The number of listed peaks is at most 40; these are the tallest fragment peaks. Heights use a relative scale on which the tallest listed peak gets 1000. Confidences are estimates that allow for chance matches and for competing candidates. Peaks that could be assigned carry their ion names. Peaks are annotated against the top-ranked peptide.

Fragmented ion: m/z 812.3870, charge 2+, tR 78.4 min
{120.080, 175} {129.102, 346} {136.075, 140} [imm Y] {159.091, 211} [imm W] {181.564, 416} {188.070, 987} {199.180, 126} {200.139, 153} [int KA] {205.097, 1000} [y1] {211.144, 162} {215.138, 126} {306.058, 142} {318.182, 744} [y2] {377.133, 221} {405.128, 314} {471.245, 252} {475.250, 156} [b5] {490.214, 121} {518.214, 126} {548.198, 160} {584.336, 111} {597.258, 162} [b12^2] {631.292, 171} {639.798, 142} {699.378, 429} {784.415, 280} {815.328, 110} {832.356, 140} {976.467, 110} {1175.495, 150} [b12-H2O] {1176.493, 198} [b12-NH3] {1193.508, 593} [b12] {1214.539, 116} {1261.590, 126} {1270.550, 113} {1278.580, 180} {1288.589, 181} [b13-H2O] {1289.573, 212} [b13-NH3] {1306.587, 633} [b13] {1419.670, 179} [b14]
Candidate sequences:
#1 SKASTPNGYDN[+0.9840]GIIW, 65%
#2 SKASTPN[+0.9840]GYDNGIIW, 25%
Too few site-determining ions to place the modification firmly.
Protein: Fibrinogen gamma chain (FGG, P02679) | Species: Homo sapiens | Neutral mass: 1622.759 Da

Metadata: Sampled organism(s): Homo sapiens. Enzyme: chymotrypsin. These are HCD spectra acquired on Orbitrap Eclipse.